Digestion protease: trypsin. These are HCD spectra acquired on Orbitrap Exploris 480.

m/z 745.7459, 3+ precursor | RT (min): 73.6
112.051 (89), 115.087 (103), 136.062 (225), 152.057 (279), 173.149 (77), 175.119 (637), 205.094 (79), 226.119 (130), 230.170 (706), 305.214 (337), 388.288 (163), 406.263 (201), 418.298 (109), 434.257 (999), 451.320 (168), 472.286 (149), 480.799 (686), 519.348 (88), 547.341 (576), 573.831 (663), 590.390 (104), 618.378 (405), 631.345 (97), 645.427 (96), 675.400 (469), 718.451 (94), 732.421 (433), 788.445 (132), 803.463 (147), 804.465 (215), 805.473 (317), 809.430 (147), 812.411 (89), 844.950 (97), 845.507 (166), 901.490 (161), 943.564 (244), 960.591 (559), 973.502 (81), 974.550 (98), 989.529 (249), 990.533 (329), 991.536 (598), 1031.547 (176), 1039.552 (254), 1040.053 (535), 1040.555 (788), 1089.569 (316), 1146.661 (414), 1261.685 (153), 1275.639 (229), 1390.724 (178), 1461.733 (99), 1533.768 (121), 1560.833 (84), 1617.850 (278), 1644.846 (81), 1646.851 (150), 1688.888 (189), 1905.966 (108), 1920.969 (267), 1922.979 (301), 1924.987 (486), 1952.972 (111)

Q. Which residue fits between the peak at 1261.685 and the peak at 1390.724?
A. Between the peaks lies a gap of 129.039, matching glutamate (E), for which the residue mass is 129.043.

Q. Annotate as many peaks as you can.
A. y1 = 175.12, y5 = 960.59, y5^2 = 480.80, y7 = 1146.66, y7^2 = 573.83, y8 = 1261.69, y8^2 = 631.35, y9 = 1390.72, y11 = 1560.83, y12 = 1617.85, y12^2 = 809.43, y13 = 1688.89, y13^2 = 844.95, y14^2 = 901.49, b1 = 434.26, b2 = 547.34, b3 = 618.38, b4 = 675.40, b5 = 732.42, b6 = 845.51, b7 = 974.55, b8 = 1089.57, b10 = 1275.64, y3-NH3 = 718.45, y5-NH3 = 943.56, y5-NH3^2 = 472.29, a1 = 406.26, a2 = 519.35, int PQ = 226.12, cleaved tag = 305.21

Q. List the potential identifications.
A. (tmtpro)-ELAGGLEDGEPQQK(tmtpro)R
Confidence: 0.99

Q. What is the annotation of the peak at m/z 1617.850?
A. The ion y12 accounts for m/z 1617.850: the last 12 residues (GGLEDGEPQQKR), charge 1+.

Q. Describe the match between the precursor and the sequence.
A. Calculated m/z: 745.7457; error: +0.3 ppm.

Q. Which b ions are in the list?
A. b1, b2, b3, b4, b5, b6, b7, b8 and b10.

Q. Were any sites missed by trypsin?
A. 1, after K14.